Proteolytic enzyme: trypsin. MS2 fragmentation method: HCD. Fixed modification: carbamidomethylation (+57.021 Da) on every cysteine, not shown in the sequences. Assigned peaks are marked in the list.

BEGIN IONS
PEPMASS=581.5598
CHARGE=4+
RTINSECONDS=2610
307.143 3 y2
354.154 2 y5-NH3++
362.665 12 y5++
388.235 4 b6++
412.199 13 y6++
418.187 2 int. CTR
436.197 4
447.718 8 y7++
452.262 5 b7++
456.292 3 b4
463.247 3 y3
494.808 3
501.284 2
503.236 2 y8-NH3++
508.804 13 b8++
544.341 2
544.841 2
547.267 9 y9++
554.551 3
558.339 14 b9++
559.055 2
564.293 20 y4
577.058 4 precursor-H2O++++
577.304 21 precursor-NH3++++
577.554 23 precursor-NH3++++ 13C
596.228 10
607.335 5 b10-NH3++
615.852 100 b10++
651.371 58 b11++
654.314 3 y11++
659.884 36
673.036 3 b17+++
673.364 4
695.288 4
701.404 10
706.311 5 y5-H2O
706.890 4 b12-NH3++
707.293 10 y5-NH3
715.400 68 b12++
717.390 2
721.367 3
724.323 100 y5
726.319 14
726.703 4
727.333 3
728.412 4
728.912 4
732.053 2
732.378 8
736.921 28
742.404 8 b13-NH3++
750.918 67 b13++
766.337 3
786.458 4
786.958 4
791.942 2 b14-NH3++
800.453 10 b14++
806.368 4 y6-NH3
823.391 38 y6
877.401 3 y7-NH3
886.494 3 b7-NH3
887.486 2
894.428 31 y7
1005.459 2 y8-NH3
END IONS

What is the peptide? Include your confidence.
RLSVYRQIVDAQAVCTRCK, probability 99%

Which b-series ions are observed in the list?
b4, b6, b7, b8, b9, b10, b11, b12, b13, b14 and b17.

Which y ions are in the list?
y2, y3, y4, y5, y6, y7, y9 and y11.